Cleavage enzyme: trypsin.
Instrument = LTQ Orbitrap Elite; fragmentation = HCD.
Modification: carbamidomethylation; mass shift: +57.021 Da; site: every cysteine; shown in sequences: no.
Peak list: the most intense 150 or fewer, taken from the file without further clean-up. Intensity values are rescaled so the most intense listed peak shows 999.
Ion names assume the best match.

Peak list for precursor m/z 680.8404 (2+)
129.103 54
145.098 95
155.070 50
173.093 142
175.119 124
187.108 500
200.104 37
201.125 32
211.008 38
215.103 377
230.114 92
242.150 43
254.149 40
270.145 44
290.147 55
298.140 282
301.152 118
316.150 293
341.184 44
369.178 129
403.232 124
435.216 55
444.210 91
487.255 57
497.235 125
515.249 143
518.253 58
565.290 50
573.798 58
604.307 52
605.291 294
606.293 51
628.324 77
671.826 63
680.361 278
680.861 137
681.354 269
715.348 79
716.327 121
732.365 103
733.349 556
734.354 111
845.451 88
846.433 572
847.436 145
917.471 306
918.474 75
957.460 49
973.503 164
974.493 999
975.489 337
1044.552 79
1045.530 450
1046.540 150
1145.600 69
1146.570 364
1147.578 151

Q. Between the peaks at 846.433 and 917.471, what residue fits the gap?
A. The gap comes to 71.038. The residue that fits is alanine (A), residue mass 71.037.

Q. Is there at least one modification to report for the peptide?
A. Yes. To report: deamidation on N12.

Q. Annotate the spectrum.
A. 175.119 [y1 +R]; 290.147 [y2 +N[+0.9840]]; 403.232 [y3 +L]; 518.253 [y4 +D]; 605.291 [y5 +S]; 733.349 [y6 +Q]; 846.433 [y7 +I]; 917.471 [y8 +A]; 974.493 [y9 +G]; 1045.530 [y10 +A]; 1146.570 [y11 +T]; 573.798 [y11^2]; 215.103 [b2 +DV]; 316.150 [b3 +T]; 444.210 [b5 +AG]; 515.249 [b6 +A]; 716.327 [y6-17]; 957.460 [y9-17]; 298.140 [b3-18]; 369.178 [b4-18]; 497.235 [b6-18]; 187.108 [a2]; 487.255 [a6]; 145.098 [internal TA-28]; 173.093 [internal TA]; 200.104 [internal AGA]; 201.125 [internal VT]; 230.114 [internal TAG]; 242.150 [internal IQ]; 301.152 [internal TAGA]; 606.293 [y5 iso1]; 734.354 [y6 iso1]; 847.436 [y7 iso1]; 918.474 [y8 iso1]; 975.489 [y9 iso1]; 1046.540 [y10 iso1]; 1147.578 [y11 iso1]

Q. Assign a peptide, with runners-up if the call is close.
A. DVTAGAIQSDLN[+0.9840]R
Probability correct: 99%
Runners-up: none